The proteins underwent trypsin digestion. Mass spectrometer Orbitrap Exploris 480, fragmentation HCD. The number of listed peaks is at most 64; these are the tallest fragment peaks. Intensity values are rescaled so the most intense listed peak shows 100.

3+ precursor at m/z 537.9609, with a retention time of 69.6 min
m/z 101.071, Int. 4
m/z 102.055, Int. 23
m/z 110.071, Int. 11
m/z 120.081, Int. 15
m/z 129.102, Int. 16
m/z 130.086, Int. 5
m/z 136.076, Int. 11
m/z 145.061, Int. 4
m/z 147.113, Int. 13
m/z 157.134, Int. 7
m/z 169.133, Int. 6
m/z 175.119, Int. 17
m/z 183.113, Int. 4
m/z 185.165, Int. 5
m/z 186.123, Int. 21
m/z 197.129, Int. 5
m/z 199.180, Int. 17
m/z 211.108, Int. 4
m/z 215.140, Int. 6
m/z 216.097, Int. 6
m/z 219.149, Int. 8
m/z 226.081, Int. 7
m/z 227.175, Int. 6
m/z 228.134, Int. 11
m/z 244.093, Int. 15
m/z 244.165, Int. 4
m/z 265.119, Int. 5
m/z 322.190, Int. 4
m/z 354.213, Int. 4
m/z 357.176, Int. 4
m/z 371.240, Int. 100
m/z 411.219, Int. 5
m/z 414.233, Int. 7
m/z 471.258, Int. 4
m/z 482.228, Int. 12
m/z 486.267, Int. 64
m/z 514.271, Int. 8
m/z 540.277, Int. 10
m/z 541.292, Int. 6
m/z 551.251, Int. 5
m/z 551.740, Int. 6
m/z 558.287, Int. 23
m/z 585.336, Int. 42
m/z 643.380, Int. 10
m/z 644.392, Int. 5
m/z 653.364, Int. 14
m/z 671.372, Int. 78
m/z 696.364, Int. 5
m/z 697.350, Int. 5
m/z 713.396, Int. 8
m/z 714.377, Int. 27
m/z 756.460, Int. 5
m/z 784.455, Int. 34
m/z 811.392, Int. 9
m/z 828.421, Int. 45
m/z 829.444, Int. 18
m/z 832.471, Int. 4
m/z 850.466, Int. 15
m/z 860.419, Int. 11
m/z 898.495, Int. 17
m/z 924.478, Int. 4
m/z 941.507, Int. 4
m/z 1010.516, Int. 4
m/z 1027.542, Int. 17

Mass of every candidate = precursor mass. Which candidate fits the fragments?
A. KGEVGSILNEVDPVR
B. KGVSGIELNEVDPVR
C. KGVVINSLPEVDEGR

A: KGEVGSILNEVDPVR.

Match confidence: 99%
Annotation:
imm(E) 102.055
internal GS 145.061
internal PV-CO 169.133
y1 175.119
b2 186.123
internal PV 197.129
internal IL-CO 199.180
internal NE-CO 216.097
internal NE-H2O 226.081
internal IL 227.175
internal LN 228.134
internal NE 244.093
y3-NH3 354.213
internal LNE 357.176
y3 371.240
b4 414.233
b5 471.258
y4 486.267
b10++ 514.271
b6-H2O 540.277
b6 558.287
y5 585.336
a7 643.380
b7-H2O 653.364
b7 671.372
y6-H2O 696.364
y6-NH3 697.350
y6 714.377
a8 756.460
b8 784.455
y7-NH3 811.392
y7 828.421
b9 898.495
y8-NH3 924.478
y8 941.507
b10-NH3 1010.516
b10 1027.542